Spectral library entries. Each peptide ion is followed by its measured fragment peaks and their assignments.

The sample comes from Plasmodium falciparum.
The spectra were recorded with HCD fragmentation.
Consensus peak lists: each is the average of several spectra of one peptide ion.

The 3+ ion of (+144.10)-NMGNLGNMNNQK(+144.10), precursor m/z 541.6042
{845.412, 134} [b7]
{828.386, 31} [b7-NH3]
{778.406, 31} [y5]
{732.371, 60}
{714.341, 27} [b6-NH3]
{675.349, 60}
{658.332, 27}
{647.363, 161} [y4]
{646.352, 76}
{630.338, 135} [y4-NH3]
{613.311, 59}
{563.261, 68}
{561.262, 999} [b4]
{558.306, 70}
{544.236, 27} [b4-NH3]
{533.321, 171} [y3]
{533.267, 86} [a4]
{516.294, 97} [y3-NH3]
{516.241, 45}
{511.341, 30}
{506.311, 40}
{499.266, 58}
{498.284, 40}
{475.304, 52}
{464.244, 31}
{448.220, 37}
{444.262, 58}
{419.277, 116} [y2]
{402.249, 277} [y2-NH3]
{401.266, 107} [y2-H2O]
{392.266, 50}
{390.195, 150} [b2]
{378.250, 52}
{362.201, 41} [a2]
{315.165, 42}
{303.114, 29} [internal MGN]
{301.201, 84}
{291.217, 826} [y1]
{259.154, 335} [b1]
{246.195, 48}
{246.092, 54} [internal NM]
{240.136, 41}
{231.158, 51} [a1]
{230.079, 29}
{229.094, 44} [internal NN]
{229.066, 60}
{228.184, 179}
{218.097, 33} [internal NM-CO]
{212.068, 64}
{210.089, 36}
{201.628, 33} [y2-NH3 2+]
{184.073, 45}
{183.114, 33}
{175.120, 31}
{172.073, 89} [internal GN]
{170.093, 50}
{162.137, 29}
{156.115, 35}
{153.067, 28}
{145.110, 473} [tag ion]
{136.077, 98}
{127.087, 36}
{127.051, 62}
{110.072, 77}
Probability: 99%